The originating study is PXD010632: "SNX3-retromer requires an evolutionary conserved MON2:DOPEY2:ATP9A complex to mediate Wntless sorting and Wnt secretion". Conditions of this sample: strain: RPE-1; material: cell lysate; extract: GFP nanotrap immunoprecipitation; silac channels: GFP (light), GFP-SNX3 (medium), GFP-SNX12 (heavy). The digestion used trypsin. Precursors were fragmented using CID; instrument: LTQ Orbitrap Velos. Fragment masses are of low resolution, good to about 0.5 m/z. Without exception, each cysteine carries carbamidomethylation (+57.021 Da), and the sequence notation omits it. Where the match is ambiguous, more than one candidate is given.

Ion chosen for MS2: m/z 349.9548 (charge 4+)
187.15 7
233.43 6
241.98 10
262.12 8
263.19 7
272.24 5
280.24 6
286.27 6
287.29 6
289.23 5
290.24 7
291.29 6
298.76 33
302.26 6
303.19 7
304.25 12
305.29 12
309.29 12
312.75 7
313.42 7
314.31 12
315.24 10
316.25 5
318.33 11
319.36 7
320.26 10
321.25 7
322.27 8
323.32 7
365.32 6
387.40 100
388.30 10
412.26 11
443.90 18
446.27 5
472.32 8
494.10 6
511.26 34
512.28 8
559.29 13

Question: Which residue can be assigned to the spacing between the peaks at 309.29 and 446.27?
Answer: Gap 136.98: histidine (H), residue mass 137.06.

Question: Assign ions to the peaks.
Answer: {"309.29": "y3 +PGK[+8.0142]", "446.27": "y4 +H", "559.29": "y5 +L", "387.40": "y7++ +DV", "443.90": "y8++ +I", "412.26": "b3 +K[+8.0142]QM[+15.9949]", "511.26": "b4 +V", "512.28": "b4 isotope"}

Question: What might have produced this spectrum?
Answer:
* K[+8.0142]QM[+15.9949]VIDVLHPGK[+8.0142], confident, 99%

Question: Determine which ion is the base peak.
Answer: The peak at m/z 387.40 is the ion y7++, which here means the last 7 residues (DVLHPGK), charge 2+.